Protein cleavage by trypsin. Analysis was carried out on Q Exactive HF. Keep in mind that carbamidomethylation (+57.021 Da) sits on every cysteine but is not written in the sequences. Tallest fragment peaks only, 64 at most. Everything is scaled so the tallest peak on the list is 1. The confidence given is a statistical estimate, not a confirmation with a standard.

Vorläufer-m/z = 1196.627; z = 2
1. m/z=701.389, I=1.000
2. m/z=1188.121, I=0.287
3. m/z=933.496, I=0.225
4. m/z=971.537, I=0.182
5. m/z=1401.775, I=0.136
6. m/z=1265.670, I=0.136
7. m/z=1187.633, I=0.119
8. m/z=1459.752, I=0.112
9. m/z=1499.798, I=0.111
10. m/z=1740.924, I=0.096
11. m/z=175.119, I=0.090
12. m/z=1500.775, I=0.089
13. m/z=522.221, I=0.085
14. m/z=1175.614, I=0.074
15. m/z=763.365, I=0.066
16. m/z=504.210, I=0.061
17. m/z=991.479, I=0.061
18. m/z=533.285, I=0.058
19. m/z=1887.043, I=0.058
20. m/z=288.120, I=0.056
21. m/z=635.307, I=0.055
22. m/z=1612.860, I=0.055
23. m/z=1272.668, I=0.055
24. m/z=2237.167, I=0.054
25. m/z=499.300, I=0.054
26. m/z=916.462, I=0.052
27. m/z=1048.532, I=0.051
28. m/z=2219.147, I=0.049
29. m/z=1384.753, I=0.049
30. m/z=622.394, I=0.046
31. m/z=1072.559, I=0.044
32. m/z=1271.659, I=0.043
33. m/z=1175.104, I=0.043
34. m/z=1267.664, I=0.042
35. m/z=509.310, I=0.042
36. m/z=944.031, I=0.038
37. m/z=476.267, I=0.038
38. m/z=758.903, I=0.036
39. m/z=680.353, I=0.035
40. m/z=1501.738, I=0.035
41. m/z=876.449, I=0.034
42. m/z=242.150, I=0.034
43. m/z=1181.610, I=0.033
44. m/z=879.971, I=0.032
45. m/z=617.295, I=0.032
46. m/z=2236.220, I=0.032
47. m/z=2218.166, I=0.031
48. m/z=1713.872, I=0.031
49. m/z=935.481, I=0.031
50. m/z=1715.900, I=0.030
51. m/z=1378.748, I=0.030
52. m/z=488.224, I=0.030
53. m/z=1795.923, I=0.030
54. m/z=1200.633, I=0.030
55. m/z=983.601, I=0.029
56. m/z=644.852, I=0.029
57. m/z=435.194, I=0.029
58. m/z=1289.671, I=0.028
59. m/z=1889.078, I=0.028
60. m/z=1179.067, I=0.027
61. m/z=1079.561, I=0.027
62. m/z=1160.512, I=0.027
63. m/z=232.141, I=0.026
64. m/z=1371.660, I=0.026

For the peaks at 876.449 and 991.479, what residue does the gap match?
Subtraction gives 115.030, which matches the residue mass of aspartate (D) (115.027).

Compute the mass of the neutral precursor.
2391.239 Da = 2 × (m/z − 1.00728).

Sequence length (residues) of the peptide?
The peptide has 22 residues.

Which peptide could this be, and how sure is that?
SFSEAIQIDLAQRPGVFGPFGR (99%)

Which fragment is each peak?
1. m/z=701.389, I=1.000 [y(13)^2]
2. m/z=1188.121, I=0.287 [p-NH3^2]
3. m/z=933.496, I=0.225 [y(9)]
4. m/z=971.537, I=0.182 [y(18)^2]
5. m/z=1401.775, I=0.136 [y(13)]
6. m/z=1265.670, I=0.136 [?]
7. m/z=1187.633, I=0.119 [p-H2O^2]
8. m/z=1459.752, I=0.112 [b(13)]
9. m/z=1499.798, I=0.111 [y(14)-NH3]
10. m/z=1740.924, I=0.096 [y(16)-NH3]
11. m/z=175.119, I=0.090 [y(1)]
12. m/z=1500.775, I=0.089 [?]
13. m/z=522.221, I=0.085 [b(5)]
14. m/z=1175.614, I=0.074 [b(11)]
15. m/z=763.365, I=0.066 [b(7)]
16. m/z=504.210, I=0.061 [b(5)-H2O]
17. m/z=991.479, I=0.061 [b(9)]
18. m/z=533.285, I=0.058 [y(5)]
19. m/z=1887.043, I=0.058 [?]
20. m/z=288.120, I=0.056 [int. SEA]
21. m/z=635.307, I=0.055 [b(6)]
22. m/z=1612.860, I=0.055 [y(15)-NH3]
23. m/z=1272.668, I=0.055 [y(12)-NH3 13C]
24. m/z=2237.167, I=0.054 [?]
25. m/z=499.300, I=0.054 [?]
26. m/z=916.462, I=0.052 [y(9)-NH3]
27. m/z=1048.532, I=0.051 [?]
28. m/z=2219.147, I=0.049 [?]
29. m/z=1384.753, I=0.049 [y(13)-NH3]
30. m/z=622.394, I=0.046 [?]
31. m/z=1072.559, I=0.044 [y(10)-NH3]
32. m/z=1271.659, I=0.043 [y(12)-NH3]
33. m/z=1175.104, I=0.043 [?]
34. m/z=1267.664, I=0.042 [?]
35. m/z=509.310, I=0.042 [?]
36. m/z=944.031, I=0.038 [?]
37. m/z=476.267, I=0.038 [y(4)]
38. m/z=758.903, I=0.036 [y(14)^2]
39. m/z=680.353, I=0.035 [y(6)]
40. m/z=1501.738, I=0.035 [?]
41. m/z=876.449, I=0.034 [b(8)]
42. m/z=242.150, I=0.034 [int. IQ]
43. m/z=1181.610, I=0.033 [?]
44. m/z=879.971, I=0.032 [?]
45. m/z=617.295, I=0.032 [b(6)-H2O]
46. m/z=2236.220, I=0.032 [?]
47. m/z=2218.166, I=0.031 [b(21)]
48. m/z=1713.872, I=0.031 [?]
49. m/z=935.481, I=0.031 [?]
50. m/z=1715.900, I=0.030 [?]
51. m/z=1378.748, I=0.030 [?]
52. m/z=488.224, I=0.030 [?]
53. m/z=1795.923, I=0.030 [?]
54. m/z=1200.633, I=0.030 [y(11)-NH3]
55. m/z=983.601, I=0.029 [?]
56. m/z=644.852, I=0.029 [y(12)^2]
57. m/z=435.194, I=0.029 [?]
58. m/z=1289.671, I=0.028 [?]
59. m/z=1889.078, I=0.028 [?]
60. m/z=1179.067, I=0.027 [?]
61. m/z=1079.561, I=0.027 [y(20)^2]
62. m/z=1160.512, I=0.027 [?]
63. m/z=232.141, I=0.026 [y(2)]
64. m/z=1371.660, I=0.026 [?]

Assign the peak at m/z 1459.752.
Identity of m/z 1459.752: b(13) - the first 13 residues (SFSEAIQIDLAQR), charge 1+.

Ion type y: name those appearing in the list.
y1, y2, y4, y5, y6, y9, y12, y13, y14, y18 and y20.

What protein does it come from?
Uncharacterized protein (BATR1942_03655, A0ABM5LV06), residues 284 to 305.